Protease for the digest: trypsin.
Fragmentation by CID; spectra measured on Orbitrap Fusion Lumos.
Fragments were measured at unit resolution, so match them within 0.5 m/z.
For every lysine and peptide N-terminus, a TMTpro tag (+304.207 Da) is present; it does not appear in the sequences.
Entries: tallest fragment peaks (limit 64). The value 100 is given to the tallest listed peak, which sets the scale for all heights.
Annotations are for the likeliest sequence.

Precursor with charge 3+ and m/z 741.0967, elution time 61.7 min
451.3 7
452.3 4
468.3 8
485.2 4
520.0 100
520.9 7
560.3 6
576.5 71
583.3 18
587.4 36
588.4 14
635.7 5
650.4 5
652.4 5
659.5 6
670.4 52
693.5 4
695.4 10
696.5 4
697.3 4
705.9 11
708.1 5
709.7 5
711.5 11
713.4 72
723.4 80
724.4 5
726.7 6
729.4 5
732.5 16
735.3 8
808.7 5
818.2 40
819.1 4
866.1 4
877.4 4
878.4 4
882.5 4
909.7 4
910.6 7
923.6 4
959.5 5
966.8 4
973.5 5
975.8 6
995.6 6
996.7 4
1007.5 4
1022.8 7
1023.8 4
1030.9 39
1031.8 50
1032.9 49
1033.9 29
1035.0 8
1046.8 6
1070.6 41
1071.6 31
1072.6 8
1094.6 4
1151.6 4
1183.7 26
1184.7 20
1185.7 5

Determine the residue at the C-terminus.
Arginine, written R.

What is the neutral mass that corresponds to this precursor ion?
A neutral mass of 2220.268 Da follows from (m/z − 1.00728) × 3.

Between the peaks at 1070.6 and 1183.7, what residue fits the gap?
The gap is 113.1, which matches leucine or isoleucine (L/I), residue mass 113.1.

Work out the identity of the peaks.
587.4,y5
973.5,y9
1070.6,y10 +P
1183.7,y11 +I
866.1,y13²⁺ +KD
923.6,b3 +GEK
520.0,b4²⁺ +D
1151.6,b5 +I
576.5,b5²⁺
818.2,b10²⁺
468.3,y4-H2O
583.3,y11-H2O²⁺
735.3,parent-H2O³⁺
588.4,y5 M+1
1071.6,y10 M+1
1184.7,y11 M+1

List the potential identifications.
GEKDIPGLTDTTIPR
Posterior probability: 95%

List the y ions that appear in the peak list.
y5, y9, y10, y11 and y13.